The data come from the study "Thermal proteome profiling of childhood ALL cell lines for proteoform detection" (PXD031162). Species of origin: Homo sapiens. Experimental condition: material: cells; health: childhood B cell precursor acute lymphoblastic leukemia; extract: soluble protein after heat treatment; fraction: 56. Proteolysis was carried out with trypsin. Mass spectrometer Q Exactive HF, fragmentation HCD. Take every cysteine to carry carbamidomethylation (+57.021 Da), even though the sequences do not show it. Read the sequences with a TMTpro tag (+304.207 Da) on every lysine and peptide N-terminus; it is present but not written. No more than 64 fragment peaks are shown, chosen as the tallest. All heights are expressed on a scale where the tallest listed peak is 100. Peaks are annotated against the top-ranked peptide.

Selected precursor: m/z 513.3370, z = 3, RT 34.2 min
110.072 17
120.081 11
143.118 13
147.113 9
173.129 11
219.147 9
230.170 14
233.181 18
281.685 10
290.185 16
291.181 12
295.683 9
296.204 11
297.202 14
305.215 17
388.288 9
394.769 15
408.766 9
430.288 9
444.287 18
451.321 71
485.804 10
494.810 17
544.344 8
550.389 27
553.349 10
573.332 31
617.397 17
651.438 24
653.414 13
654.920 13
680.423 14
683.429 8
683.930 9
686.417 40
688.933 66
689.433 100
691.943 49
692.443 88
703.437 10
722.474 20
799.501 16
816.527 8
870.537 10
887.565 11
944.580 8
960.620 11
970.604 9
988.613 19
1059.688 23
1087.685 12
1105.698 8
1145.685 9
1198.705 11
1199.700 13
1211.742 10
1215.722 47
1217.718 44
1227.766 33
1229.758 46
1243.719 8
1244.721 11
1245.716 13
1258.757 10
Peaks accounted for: y1 451.321, y2 550.389, y3 651.438, y4 722.474, b2^2+ 295.683, b3 703.437, b4 816.527, b4^2+ 408.766, b5 887.565, b5^2+ 444.287, b6 988.613, b6^2+ 494.810, b7 1087.685, b7^2+ 544.344, b2-NH3 573.332, b3-NH3 686.417, b4-NH3 799.501, b5-NH3 870.537, b6-H2O 970.604, b6-H2O^2+ 485.804, a6 960.620, a7 1059.688, whole tag 305.215
Peptide: RELLATVK
ID confidence: 0.99
Modifications: only the fixed ones
Elemental formula: C57[13C]14H126N14[15N]4O18
Calculated monoisotopic mass: 1536.9849 Da
Error: +2.8 ppm
Intensity explained: 33%
Bond coverage: 6 of 7
Precursor neutral mass: 1536.989 Da
Residues the ladder does not order: R1-E2